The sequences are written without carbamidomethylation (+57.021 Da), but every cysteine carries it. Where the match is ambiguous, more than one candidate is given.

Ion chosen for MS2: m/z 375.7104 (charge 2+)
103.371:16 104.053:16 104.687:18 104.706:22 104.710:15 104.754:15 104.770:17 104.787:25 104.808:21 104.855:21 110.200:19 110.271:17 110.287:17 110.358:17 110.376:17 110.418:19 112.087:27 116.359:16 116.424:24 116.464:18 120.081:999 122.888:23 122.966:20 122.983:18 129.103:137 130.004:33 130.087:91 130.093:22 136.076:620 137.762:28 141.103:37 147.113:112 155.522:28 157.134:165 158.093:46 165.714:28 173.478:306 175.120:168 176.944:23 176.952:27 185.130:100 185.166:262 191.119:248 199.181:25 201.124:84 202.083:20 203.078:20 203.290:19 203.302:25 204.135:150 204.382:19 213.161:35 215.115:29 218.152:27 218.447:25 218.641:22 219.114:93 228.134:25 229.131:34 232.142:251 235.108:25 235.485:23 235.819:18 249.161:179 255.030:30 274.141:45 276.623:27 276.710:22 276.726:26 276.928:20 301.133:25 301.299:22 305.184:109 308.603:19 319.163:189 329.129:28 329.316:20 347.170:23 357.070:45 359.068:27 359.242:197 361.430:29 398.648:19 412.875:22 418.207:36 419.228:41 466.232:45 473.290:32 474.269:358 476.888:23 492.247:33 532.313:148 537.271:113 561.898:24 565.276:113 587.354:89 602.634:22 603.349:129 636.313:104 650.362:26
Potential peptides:
  FALNSAK 95%
Molecular formula: C34H55N9O10; Calculated monoisotopic mass: 749.4072 Da; Mass error: -1.3 ppm; Explained intensity: 30%; Backbone bonds with an ion: 6 of 6; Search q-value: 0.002; Protein's organism: Nitratidesulfovibrio vulgaris; Precursor neutral mass: 749.406 Da; Specificity: one end was not made by the enzyme; Stretches of unproven order: none
Identified fragments: 120.081 F immonium; 129.103 y1-H2O; 130.087 y1-NH3; 147.113 y1; 191.119 a2; 201.124 y2-NH3; 218.152 y2; 219.114 b2; 305.184 y3; 419.228 y4; 532.313 y5; 603.349 y6

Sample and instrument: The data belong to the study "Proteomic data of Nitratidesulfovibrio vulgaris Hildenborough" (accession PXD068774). The sample is from Nitratidesulfovibrio vulgaris str. Hildenborough. The study examines how the sulfonamide antibiotic sulfamethoxazole (SMX) affects the physiology and proteome of the sulfate-reducing bacterium Nitratidesulfovibrio vulgaris Hildenborough, which transforms SMX anaerobically. Triplicate cultures grown on hydrogen plus acetate with sulfate, with or without 100 µM SMX, and SMX cultures grown with lactate and sulfate were harvested in stationary phase for label-free shotgun proteomics. Recorded for this sample: strain: Hildenborough DSM 644; material: whole cell pellet; treatment: no sulfamethoxazole; dose: 0 µM; medium: hydrogen, acetate, sulfate; time: day 31, late stationary phase; extract: tryptic digest of crude extract. The peptides come from proteins digested with trypsin. Instrument and fragmentation method: Orbitrap Fusion, HCD.